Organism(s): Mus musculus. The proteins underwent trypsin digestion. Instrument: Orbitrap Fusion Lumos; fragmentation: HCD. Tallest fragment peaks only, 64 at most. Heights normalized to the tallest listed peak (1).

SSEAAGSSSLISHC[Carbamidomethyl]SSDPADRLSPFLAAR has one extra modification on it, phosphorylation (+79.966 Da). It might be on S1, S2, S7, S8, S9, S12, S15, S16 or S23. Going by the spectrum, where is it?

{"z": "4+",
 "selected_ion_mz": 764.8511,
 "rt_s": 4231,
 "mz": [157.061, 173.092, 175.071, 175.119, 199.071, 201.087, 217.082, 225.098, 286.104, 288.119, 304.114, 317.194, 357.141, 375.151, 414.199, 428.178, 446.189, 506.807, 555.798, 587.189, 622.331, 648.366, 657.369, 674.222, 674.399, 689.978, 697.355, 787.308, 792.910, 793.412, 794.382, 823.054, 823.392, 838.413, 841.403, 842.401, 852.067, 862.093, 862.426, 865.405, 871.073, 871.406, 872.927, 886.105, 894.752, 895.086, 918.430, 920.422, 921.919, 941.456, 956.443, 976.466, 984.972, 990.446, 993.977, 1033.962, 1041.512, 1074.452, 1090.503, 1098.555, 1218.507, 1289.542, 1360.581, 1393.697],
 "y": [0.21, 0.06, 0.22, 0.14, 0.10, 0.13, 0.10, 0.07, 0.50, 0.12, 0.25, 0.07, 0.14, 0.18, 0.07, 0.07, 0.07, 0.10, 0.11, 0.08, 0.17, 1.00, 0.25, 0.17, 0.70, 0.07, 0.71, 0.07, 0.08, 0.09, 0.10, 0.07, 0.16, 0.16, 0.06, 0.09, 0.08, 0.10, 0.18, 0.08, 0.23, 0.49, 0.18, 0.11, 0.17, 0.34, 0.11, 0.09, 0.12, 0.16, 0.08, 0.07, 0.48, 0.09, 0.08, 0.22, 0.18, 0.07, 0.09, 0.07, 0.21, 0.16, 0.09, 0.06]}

The modification lies on S23, hence SSEAAGSSSLISHC[Carbamidomethyl]SSDPADRLS[Phospho]PFLAAR. The signal assigned to y9++ at 555.798, y12++ at 697.355 and y12 at 1393.697 is compatible with S23 and not with S16. It is S23, and not S15, that fits y9++ at 555.798, y12++ at 697.355 and y12 at 1393.697. When tested against y9++ at 555.798, y12++ at 697.355 and y16++ at 921.919, the placement at S23 holds and the placement at S12 does not.

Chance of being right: 99%
Peak assignments: 157.061 = b2-H2O, 173.092 = int EA-CO, 175.071 = b2, 175.119 = y1, 199.071 = int SE-H2O, 201.087 = int EA, 217.082 = int SE, 225.098 = int SH, 286.104 = b3-H2O, 288.119 = int SEA, 304.114 = b3, 317.194 = y3, 357.141 = b4-H2O, 375.151 = b4, 428.178 = b5-H2O, 446.189 = b5, 506.807 = y9-H3PO4++, 555.798 = y9++, 648.366 = y12-H3PO4++, 657.369 = y6-NH3, 674.399 = y6, 697.355 = y12++, 792.910 = y15-H3PO4++, 793.412 = y15-H3PO4++ isotope, 823.054 = y22+++, 823.392 = y7-H2O, 841.403 = y7, 852.067 = y23+++, 871.073 = y24+++, 871.406 = y24+++ isotope, 872.927 = y16-H3PO4++, 894.752 = y25+++, 895.086 = y25+++ isotope, 918.430 = y26+++, 921.919 = y16++, 941.456 = y17-H3PO4++, 984.972 = y18-H3PO4++, 990.446 = y17++, 1033.962 = y18++, 1041.512 = y19-H3PO4++, 1090.503 = y19++, 1393.697 = y12